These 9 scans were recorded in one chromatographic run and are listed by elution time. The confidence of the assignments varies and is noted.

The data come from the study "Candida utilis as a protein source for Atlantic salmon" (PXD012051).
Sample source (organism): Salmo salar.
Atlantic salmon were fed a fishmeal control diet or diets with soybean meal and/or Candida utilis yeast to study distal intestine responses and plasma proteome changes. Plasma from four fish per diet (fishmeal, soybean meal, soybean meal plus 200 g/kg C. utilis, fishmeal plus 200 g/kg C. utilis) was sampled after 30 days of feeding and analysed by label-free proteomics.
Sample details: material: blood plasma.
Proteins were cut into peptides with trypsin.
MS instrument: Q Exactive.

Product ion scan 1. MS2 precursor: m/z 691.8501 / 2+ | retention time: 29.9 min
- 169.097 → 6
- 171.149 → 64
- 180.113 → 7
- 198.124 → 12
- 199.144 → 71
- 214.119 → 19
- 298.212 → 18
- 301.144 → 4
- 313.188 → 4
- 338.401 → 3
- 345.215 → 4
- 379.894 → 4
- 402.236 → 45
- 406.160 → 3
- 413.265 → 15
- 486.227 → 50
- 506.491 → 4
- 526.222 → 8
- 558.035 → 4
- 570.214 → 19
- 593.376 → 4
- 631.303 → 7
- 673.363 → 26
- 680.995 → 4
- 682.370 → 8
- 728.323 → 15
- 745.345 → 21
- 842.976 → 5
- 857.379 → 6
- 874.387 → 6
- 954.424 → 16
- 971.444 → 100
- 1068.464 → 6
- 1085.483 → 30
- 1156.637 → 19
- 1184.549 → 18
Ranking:
1) VVVNPENNN[+0.9840]GPTK - 95%
Explained intensity: 78% | Backbone bonds with an ion: 8 of 12 | Residues the ladder does not order: N8-N9, P11-K13
Annotation: 971.44 (y9), 199.14 (b2), 171.15 (a2), 486.23 (y9^2), 402.24 (y4), 1085.48 (y10), 745.35 (y7), 570.21 (PENNN[+0.9840] internal), 214.12 (VN internal), 298.21 (b3), 1184.55 (y11), 954.42 (y9-NH3), 728.32 (y7-NH3), 631.30 (y6), 874.39 (y8), 1068.46 (y10-NH3), 345.22 (y3), 313.19 (VVN internal)

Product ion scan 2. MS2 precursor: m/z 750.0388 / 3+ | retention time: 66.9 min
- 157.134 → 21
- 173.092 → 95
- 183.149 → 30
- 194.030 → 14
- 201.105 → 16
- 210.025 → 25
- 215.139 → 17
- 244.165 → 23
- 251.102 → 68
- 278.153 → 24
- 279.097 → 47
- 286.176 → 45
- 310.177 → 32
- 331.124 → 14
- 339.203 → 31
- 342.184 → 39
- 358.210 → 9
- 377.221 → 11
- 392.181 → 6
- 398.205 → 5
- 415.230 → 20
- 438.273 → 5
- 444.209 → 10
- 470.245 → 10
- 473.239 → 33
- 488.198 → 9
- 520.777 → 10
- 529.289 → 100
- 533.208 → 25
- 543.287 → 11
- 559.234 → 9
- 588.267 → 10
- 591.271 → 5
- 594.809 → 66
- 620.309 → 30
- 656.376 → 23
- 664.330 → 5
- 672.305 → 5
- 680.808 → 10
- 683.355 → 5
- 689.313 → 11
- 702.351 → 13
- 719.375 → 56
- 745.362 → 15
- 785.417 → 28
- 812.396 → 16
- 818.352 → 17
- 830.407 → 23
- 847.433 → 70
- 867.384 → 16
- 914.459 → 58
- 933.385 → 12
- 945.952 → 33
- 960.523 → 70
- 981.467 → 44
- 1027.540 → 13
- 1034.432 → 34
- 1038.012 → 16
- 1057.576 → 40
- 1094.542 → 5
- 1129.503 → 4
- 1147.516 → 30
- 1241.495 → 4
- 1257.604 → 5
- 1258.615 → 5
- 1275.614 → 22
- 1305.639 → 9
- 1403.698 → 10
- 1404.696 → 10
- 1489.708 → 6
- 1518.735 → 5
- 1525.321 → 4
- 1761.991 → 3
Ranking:
1) TALAGSDIDKKITDETDYYK selected as M+1 - 99%
Explained intensity: 32% | Backbone bonds with an ion: 14 of 19 | Residues the ladder does not order: T1-A2, G5-I8, Y19-K20
Annotation: 173.09 (b2), 286.18 (b3), 981.47 (y17^2), 1034.43 (y8), 473.24 (y3), 945.95 (y16^2), 310.18 (y2), 339.20 (b4-H2O), 1147.52 (y9), 1275.61 (y10), 818.35 (y6), 1038.01 (y18^2), 331.12 (AGSD internal), 702.35 (y11^2), 933.39 (y7), 689.31 (y5), 588.27 (y4), 1404.70 (y11 iso1), 1403.70 (y11), 1258.62 (y10-H2O iso1), 1257.60 (y10-H2O), 1518.74 (y12), 1129.50 (y9-H2O)

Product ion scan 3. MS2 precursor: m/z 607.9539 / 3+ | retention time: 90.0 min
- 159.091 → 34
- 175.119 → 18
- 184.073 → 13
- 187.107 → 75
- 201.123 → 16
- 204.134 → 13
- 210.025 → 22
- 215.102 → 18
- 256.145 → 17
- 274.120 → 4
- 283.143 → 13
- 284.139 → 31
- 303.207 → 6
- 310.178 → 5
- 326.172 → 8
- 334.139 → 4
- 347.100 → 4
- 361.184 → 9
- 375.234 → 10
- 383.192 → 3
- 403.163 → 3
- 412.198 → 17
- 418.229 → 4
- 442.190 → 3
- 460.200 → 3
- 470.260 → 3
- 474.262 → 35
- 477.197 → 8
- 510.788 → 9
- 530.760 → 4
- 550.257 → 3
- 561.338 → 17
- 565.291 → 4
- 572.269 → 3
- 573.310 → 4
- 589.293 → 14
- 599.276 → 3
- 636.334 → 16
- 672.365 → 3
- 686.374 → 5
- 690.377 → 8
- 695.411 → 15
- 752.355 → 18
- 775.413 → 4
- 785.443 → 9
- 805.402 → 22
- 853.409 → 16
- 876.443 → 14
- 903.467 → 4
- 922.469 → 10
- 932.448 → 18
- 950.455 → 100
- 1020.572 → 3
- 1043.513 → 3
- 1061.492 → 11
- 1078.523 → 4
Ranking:
1) DVTGSPWQPTYDIGER selected as M+1 - 99%
Explained intensity: 64% | Backbone bonds with an ion: 10 of 15 | Species: Salmo salar | Residues the ladder does not order: D1-V2, T3-S5, P6-W7, G14-E15
Annotation: 950.46 (y8), 187.11 (a2), 474.26 (y4), 159.09 (Imm-W), 284.14 (PW internal), 215.10 (b2), 175.12 (y1), 932.45 (y8-H2O), 752.36 (y6), 256.15 (PW-CO internal), 412.20 (PWQ internal), 853.41 (y7), 201.12 (VT internal), 589.29 (y5), 1061.49 (y9-NH3), 361.18 (y3), 477.20 (PTYD internal), 1078.52 (y9), 530.76 (y9-H2O^2), 572.27 (y5-NH3), 460.20 (b5), 442.19 (b5-H2O)

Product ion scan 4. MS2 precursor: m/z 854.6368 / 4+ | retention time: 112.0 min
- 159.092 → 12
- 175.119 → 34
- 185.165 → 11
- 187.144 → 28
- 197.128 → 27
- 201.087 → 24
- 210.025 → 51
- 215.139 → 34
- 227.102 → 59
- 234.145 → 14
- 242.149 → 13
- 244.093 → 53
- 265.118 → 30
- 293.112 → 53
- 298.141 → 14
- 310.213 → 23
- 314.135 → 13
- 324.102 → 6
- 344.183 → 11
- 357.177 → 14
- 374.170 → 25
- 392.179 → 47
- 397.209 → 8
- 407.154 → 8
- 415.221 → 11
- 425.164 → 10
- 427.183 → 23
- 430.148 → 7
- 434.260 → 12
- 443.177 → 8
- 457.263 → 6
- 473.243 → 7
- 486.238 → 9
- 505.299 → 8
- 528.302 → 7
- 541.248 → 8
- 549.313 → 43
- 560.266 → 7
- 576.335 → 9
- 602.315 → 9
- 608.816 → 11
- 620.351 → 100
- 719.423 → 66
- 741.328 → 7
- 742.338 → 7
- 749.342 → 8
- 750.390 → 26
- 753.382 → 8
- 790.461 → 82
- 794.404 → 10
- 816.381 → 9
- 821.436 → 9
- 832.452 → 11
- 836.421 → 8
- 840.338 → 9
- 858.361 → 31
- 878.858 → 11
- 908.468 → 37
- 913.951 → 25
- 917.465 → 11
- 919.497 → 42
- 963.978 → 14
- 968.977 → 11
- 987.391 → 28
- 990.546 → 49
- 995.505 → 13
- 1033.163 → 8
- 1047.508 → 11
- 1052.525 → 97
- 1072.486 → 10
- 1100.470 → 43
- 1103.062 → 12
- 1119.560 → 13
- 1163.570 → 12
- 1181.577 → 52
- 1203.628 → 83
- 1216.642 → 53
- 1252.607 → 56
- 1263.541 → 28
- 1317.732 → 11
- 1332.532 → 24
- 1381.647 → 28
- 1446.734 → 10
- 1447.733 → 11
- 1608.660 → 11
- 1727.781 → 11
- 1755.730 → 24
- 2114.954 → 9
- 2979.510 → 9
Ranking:
1) GASNRPC[+57.0215]DEIYC[+57.0215]GQFPESEPEAEAVANFLR selected as M+2 - 98%
Explained intensity: 38% | Backbone bonds with an ion: 16 of 29 | Residues the ladder does not order: G1-R5, P6-D8, C12-Q14, P16-E19, N27-L29
Annotation: 620.35 (y5), 790.46 (y7), 719.42 (y6), 1216.64 (y11), 990.55 (y9), 1100.47 (b10), 549.31 (y4), 919.50 (y8), 175.12 (y1), 858.36 (b8), 1263.54 (b11), 987.39 (b9), 374.17 (FPE internal), 1755.73 (b15), 427.18 (EPEA internal), 298.14 (PEA internal), 1119.56 (y10), 242.15 (AVA internal), 314.14 (PES internal), 1608.66 (b14), 608.82 (y11^2), 1072.49 (a10), 486.24 (b5), 840.34 (b8-H2O), 443.18 (PESE internal)

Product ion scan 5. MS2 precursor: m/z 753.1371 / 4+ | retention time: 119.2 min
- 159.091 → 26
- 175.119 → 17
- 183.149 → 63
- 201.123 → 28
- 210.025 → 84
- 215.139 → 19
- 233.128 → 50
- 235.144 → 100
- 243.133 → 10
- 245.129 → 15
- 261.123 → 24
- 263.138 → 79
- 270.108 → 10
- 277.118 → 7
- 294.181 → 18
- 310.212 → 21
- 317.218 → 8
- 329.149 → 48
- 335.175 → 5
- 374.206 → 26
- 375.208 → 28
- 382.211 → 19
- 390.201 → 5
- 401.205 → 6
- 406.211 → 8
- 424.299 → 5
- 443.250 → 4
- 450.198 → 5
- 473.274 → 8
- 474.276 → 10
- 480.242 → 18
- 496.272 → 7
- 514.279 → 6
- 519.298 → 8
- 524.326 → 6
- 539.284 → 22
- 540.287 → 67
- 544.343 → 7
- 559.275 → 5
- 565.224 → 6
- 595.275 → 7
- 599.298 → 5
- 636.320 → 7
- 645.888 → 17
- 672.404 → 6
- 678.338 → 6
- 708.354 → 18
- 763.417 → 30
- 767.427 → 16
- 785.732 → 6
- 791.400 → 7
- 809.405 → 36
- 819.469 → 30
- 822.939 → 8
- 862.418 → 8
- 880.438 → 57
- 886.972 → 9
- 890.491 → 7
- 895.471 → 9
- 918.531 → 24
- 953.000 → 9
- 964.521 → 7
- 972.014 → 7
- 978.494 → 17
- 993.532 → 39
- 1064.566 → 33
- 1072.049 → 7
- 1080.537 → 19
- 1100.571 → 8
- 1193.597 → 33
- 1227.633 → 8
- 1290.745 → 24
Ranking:
1) YVIPYPDGPTDQQNEPFKVFQNLGLK selected as M+2 - 99%
Explained intensity: 32% | Backbone bonds with an ion: 13 of 25 | Species: Salmo salar | Residues the ladder does not order: Y1-V2, I3-P4, P6-D7, G8-T10, N14-E15, P16-K18, N22-L23, G24-K26
Annotation: 235.14 (a2), 263.14 (b2), 819.47 (y7), 374.21 (IPY internal), 1290.75 (y11), 918.53 (y8), 310.21 (VIP internal), 1080.54 (y19^2), 645.89 (y11^2), 767.43 (y13^2), 245.13 (b2-H2O), 270.11 (PDG internal), 895.47 (y15^2), 953.00 (y16^2), 886.97 (y15-NH3^2), 317.22 (y3), 822.94 (y14-NH3^2), 473.27 (b4), 544.34 (y5), 791.40 (y21^3), 1072.05 (y19-NH3^2), 672.40 (y6)

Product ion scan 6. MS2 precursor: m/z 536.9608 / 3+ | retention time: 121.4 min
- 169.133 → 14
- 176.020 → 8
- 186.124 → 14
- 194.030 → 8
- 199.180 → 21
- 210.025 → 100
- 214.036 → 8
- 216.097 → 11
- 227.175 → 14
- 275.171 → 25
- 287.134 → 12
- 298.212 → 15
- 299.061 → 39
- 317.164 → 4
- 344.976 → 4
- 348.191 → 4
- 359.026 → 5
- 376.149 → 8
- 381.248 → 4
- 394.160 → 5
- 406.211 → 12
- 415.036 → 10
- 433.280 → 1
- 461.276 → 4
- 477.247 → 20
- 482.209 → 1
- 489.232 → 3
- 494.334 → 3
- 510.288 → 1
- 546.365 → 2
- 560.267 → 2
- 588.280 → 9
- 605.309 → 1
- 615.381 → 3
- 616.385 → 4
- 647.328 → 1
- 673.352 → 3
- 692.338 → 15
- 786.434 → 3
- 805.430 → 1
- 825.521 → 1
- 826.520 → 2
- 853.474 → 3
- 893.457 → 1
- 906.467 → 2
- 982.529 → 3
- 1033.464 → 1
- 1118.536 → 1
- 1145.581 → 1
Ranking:
1) LLALYETISQAMK[+57.0215]A - 75%
Annotation: 275.17 (y2), 199.18 (a2), 477.25 (y4), 692.34 (y6), 298.21 (b3), 227.18 (b2), 287.13 (SQA internal), 406.21 (y3), 588.28 (y5-NH3), 376.15 (YET-H2O internal), 394.16 (YET internal), 348.19 (ALY internal), 461.28 (LALY internal), 786.43 (b7-H2O), 906.47 (y8), 647.33 (y11-H2O^2), 605.31 (y5)

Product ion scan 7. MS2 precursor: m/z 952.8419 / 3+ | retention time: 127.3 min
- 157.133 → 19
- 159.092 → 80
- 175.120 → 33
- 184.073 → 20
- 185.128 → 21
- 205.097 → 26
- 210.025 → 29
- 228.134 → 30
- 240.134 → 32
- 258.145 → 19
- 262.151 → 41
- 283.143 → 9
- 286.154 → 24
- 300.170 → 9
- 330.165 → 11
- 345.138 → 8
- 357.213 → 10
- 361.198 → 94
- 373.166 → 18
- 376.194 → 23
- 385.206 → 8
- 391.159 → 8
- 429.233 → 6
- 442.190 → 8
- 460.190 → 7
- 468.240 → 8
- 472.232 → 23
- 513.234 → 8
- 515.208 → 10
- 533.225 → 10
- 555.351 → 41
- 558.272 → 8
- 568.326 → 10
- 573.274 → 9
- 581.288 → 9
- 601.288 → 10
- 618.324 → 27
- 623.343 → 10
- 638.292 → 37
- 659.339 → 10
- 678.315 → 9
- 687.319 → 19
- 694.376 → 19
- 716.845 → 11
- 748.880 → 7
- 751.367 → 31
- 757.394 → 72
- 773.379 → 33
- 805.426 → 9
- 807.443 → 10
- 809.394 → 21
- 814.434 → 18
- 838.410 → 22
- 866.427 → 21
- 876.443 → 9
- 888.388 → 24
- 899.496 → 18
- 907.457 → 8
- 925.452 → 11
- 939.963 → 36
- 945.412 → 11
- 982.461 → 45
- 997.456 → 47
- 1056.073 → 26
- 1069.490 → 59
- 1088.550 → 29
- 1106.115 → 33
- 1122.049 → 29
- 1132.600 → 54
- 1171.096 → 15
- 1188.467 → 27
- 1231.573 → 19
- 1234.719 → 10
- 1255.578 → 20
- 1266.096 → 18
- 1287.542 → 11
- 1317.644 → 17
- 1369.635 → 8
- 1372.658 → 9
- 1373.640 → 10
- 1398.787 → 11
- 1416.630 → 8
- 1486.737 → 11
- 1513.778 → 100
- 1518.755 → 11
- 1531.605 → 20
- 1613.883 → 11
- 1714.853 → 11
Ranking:
1) ALSATEAIVWWLPVTQHTVEGYQVR selected as M+2 - 40%
Annotation: 1513.78 (y13), 159.09 (Imm-W), 757.39 (b8), 1132.60 (y19-H2O^2), 175.12 (y1), 751.37 (y6), 1088.55 (y9), 376.19 (y6^2), 472.23 (VWW internal), 185.13 (b2), 157.13 (a2), 1317.64 (y11), 330.17 (TVE internal), 659.34 (y11^2), 805.43 (y14-NH3^2), 748.88 (y13-NH3^2)

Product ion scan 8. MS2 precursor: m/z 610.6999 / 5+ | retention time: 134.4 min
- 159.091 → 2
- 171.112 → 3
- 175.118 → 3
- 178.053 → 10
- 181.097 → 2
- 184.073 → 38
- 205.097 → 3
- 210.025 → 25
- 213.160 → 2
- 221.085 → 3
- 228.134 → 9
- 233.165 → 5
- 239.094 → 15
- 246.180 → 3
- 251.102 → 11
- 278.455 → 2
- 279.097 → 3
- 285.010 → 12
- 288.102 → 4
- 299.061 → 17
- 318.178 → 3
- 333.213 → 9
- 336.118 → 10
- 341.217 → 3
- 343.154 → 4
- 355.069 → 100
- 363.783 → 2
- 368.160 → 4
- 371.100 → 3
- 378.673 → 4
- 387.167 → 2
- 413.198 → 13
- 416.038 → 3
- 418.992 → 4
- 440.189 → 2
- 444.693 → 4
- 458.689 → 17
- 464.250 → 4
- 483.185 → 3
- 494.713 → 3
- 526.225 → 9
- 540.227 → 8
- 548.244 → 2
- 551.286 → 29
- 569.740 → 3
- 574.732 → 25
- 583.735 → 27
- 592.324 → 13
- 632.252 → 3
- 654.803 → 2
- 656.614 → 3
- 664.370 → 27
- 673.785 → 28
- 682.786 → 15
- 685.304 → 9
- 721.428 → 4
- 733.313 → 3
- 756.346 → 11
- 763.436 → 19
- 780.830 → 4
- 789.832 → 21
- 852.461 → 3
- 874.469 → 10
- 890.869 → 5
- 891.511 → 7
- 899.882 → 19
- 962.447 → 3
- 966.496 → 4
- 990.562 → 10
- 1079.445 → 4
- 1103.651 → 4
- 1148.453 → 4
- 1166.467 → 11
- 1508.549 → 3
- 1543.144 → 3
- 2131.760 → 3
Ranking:
1) DRFEHAC[+57.0215]YSPTVDYGFIVQVISMSVK selected as M+1 - 99%
Explained intensity: 54% | Backbone bonds with an ion: 19 of 25 | Species: Salmo salar | Residues the ladder does not order: D1-E4, V12-D13, Y14-G15, V25-K26
Annotation: 551.29 (y5), 673.79 (b11-H2O^2), 664.37 (y6), 583.74 (b9^2), 574.73 (b9-H2O^2), 789.83 (b13^2), 899.88 (b15^2), 763.44 (y7), 458.69 (b7^2), 682.79 (b11^2), 251.10 (YS internal), 1166.47 (b9), 756.35 (b6), 990.56 (y9), 874.47 (y8-NH3), 336.12 (DYG internal), 228.13 (VQ internal), 333.21 (y3), 685.30 (b5), 540.23 (b8^2), 891.51 (y8), 890.87 (b15-H2O^2), 780.83 (b13-H2O^2), 1148.45 (b9-H2O), 343.15 (b5^2), 368.16 (YGF internal), 1103.65 (y10), 378.67 (b6^2), 1079.45 (b8), 464.25 (y4), 246.18 (y2), 483.19 (DYGF internal), 318.18 (GFI internal), 632.25 (b10^2), 341.22 (IVQ internal), 205.10 (GF internal), 279.10 (DY internal), 548.24 (b4), 213.16 (IV internal)

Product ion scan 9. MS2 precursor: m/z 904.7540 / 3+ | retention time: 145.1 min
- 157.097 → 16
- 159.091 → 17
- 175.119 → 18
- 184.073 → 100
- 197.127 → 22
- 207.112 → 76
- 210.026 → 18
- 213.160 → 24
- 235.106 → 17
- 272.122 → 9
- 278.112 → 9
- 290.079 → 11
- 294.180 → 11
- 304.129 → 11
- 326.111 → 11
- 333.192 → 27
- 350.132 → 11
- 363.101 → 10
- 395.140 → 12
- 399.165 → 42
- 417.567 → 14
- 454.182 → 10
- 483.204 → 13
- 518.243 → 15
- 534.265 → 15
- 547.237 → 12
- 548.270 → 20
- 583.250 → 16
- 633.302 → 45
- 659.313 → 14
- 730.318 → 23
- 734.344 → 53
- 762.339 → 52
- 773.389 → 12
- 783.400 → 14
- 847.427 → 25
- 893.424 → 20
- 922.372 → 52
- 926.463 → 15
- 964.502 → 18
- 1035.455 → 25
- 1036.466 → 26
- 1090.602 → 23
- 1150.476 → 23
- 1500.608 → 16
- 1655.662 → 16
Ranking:
1) IVPSPDWFLGVDSFDLC[+57.0215]EGDQWK selected as M+2 - 90%
Explained intensity: 37% | Backbone bonds with an ion: 7 of 22 | Species: Salmo salar | Residues the ladder does not order: I1-V2, P3-F14, G19-Q21, W22-K23
Annotation: 762.34 (y6), 922.37 (y7), 633.30 (y5), 399.17 (PDW internal), 333.19 (y2), 1036.47 (y8 iso1), 1035.46 (y8), 213.16 (b2), 1150.48 (y9), 730.32 (PSPDWF internal), 159.09 (Imm-W), 583.25 (PSPDW internal), 350.13 (DSF internal), 272.12 (GVD internal)